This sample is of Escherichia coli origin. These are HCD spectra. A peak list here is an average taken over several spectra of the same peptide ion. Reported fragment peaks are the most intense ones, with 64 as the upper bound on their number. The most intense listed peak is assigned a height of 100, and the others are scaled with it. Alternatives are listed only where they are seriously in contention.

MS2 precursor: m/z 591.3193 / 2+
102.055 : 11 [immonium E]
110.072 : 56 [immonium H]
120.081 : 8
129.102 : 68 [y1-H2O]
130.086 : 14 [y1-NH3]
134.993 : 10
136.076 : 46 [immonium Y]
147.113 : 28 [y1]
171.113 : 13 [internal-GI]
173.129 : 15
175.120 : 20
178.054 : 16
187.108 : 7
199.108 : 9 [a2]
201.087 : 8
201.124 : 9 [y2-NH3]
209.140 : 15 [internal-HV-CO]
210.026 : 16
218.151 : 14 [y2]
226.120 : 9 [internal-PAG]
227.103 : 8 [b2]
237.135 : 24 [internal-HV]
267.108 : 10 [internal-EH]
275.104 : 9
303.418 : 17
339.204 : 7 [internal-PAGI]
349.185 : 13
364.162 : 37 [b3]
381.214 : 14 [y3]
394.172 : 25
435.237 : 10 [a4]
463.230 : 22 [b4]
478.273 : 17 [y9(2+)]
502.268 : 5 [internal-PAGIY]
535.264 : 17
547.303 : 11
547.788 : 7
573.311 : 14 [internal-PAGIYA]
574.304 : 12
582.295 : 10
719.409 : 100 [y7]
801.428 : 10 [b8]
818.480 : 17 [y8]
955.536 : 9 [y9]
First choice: PEHVPAGIYAK
Conf.: 0.99
Mods: none
Matched intensity: 73%
Cleavages seen: 6 of 10
Order not shown by the fragments: P1-E2, P5-I8